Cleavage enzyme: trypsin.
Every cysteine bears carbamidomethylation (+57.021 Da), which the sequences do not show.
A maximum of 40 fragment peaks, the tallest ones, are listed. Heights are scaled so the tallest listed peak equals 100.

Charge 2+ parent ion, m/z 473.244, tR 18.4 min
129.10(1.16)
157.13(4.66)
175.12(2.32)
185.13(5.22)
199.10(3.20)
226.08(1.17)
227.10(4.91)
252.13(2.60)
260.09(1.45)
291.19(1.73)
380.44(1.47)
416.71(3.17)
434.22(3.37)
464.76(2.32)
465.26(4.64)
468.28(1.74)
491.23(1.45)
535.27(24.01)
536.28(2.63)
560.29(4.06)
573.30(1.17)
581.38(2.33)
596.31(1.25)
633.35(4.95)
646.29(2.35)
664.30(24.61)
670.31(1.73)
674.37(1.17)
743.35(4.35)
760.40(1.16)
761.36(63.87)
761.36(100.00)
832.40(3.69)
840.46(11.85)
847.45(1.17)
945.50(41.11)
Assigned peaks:
- y3 +CVR, 434.22
- y4 +T, 535.27
- y5 +E, 664.30
- y6 +P, 761.36
- y7 +A, 832.40
- y7++, 416.71
- b2 +LA, 185.13
- y5-H2O, 646.29
- y6-H2O, 743.35
- a2, 157.13
- int(PE), 227.10
Best match: LAPETCVR
Probability: 0.99
Modified residues: only the fixed ones
Elemental formula: C39H68N12O13S
Intensity explained: 52%
Backbone bonds with an ion: 5 of 7
Neutral mass: 944.473 Da